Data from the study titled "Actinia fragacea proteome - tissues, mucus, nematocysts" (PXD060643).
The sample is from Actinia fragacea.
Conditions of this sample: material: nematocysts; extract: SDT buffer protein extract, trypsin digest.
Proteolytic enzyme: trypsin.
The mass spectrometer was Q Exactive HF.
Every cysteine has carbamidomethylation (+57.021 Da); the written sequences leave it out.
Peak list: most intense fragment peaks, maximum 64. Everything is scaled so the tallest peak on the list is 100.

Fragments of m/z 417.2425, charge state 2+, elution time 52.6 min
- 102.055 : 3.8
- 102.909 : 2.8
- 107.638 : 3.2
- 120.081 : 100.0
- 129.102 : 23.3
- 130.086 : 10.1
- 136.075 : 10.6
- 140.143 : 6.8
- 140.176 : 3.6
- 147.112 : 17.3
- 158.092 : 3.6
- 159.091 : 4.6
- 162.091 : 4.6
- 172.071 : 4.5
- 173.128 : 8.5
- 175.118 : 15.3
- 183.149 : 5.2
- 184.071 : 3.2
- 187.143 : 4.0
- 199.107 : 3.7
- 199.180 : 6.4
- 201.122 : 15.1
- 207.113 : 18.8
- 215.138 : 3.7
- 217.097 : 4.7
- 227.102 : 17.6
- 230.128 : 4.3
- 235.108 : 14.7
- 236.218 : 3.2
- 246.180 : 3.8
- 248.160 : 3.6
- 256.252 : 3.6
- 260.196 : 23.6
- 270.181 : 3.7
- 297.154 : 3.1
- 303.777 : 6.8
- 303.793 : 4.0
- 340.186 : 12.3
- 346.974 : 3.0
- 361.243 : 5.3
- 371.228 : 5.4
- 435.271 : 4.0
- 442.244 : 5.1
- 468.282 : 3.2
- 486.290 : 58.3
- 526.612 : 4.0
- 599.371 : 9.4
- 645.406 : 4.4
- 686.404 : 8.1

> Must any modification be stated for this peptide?
No reportable modification.

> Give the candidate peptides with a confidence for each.
FSIPELK - 99%

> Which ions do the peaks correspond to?
147.112 [y1], 260.196 [y2], 486.290 [y4], 599.371 [y5], 686.404 [y6], 235.108 [b2], 129.102 [y1-H2O], 130.086 [y1-NH3], 371.228 [y3-H2O], 468.282 [y4-H2O], 217.097 [b2-H2O], 207.113 [a2], 173.128 [int SI-CO], 199.107 [int PE-CO], 201.122 [int SI], 227.102 [int PE], 340.186 [int IPE], 102.055 [immonium E], 120.081 [immonium F]

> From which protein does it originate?
V-type proton ATPase subunit C (LOC116298391, A0A6P8I469, Actinia tenebrosa), residues 35 to 41.